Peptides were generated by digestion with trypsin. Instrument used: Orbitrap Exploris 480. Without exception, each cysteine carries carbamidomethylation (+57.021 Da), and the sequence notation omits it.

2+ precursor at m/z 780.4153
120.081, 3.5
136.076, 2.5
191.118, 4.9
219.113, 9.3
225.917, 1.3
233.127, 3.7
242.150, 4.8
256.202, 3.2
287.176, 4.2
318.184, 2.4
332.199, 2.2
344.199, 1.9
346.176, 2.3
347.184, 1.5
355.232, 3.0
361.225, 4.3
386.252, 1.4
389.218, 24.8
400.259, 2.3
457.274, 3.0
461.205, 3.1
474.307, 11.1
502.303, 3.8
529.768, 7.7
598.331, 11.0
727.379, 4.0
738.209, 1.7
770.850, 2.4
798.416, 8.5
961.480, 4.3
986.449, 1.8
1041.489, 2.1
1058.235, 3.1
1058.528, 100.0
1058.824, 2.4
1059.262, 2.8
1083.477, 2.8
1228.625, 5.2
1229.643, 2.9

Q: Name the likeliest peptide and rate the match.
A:
#1 AFLGIPYAEPATGPR, probability 0.99

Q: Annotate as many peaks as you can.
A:
1058.528 y10
389.218 b4
474.307 a5
598.331 y6
219.113 b2
798.416 y8
529.768 y10 2+
1228.625 y12
191.118 a2
961.480 y9
361.225 a4
727.379 y7
502.303 b5
120.081 imm. F
461.205 int(PYAE)
136.076 imm. Y
318.184 int(FLG)
332.199 b3
1041.489 y10-NH3

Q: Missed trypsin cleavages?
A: Zero missed sites.

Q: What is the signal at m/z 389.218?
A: The ion observed at m/z 389.218 is b4. It represents the first 4 residues (AFLG), charge 1+.